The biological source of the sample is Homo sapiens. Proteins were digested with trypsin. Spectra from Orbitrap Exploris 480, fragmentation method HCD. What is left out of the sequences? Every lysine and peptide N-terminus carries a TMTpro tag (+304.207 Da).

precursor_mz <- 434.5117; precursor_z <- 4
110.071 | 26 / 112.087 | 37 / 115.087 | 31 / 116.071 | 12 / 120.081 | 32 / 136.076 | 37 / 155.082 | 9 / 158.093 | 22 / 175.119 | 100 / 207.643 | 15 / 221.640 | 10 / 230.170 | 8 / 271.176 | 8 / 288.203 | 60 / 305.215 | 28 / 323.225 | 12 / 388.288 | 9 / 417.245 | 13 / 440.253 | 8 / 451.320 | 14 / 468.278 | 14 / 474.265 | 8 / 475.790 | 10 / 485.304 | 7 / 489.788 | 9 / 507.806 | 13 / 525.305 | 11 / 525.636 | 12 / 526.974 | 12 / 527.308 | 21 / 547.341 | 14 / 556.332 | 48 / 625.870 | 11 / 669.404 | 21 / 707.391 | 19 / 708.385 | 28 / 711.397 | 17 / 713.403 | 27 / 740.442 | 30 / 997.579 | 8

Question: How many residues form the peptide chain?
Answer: It contains 12 residues.

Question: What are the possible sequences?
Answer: {"YRPGTVALREIR": 0.99}

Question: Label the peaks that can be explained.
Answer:
| m/z | ion |
|---|---|
| 112.087 | imm R-NH3 |
| 136.076 | imm Y |
| 155.082 | internal PG |
| 158.093 | y1-NH3 |
| 175.119 | y1 |
| 271.176 | y2-NH3 |
| 288.203 | y2 |
| 305.215 | whole tag |
| 417.245 | y3 |
| 440.253 | b5^2 |
| 468.278 | b1 |
| 489.788 | b6^2 |
| 507.806 | y9^2 |
| 525.305 | b7^2 |
| 556.332 | y10^2 |
| 625.870 | y11-NH3^2 |
| 669.404 | y5-NH3 |
| 740.442 | y6-NH3 |
| 997.579 | y9-NH3 |

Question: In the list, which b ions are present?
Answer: b1, b5, b6 and b7.

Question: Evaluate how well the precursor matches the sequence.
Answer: m/z (calc) = 434.5129; error = -2.8 ppm.

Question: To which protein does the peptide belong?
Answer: Histone H3.3 (H3-3A, P84243), residues 42 to 53 (shared; other genes: 5).